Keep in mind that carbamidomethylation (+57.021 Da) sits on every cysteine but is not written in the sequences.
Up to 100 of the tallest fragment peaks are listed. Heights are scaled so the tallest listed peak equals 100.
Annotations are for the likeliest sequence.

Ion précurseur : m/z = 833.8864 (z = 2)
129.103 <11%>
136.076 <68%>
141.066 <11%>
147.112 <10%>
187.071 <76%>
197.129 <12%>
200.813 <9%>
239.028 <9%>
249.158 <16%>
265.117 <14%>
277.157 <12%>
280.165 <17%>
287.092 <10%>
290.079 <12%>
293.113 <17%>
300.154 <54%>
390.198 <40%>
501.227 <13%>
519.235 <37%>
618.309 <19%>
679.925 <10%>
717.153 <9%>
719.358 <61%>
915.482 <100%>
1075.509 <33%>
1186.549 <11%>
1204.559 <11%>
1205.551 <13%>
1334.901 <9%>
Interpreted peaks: 147.112 y1 | 390.198 y3 | 519.235 y4 | 618.309 y5 | 719.358 y6 | 915.482 y8 | 1075.509 y9 | 1204.559 y10 | 187.071 b2 | 300.154 b3 | 129.103 y1-H2O | 501.227 y4-H2O | 1186.549 y10-H2O | 197.129 internal PV | 249.158 internal LY-CO | 265.117 internal YE-CO | 277.157 internal LY | 290.079 internal EC | 293.113 internal YE | 136.076 immonium Y
Matches:
1) GELYECPVTVENEK	0.99
Modified residues: only the fixed ones; Molecular formula: C71H111N17O27S; Monoisotopic mass: 1665.7556 Da; Matched intensity: 87%; Backbone bonds with an ion: 10 of 13; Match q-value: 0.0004; Observed mass: 1665.758 Da

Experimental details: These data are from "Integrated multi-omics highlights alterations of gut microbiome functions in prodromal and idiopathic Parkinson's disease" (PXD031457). Sample details: organism: human gut metagenome; material: feces. Enzymatic digestion was performed using trypsin. Instrument: Q Exactive HF.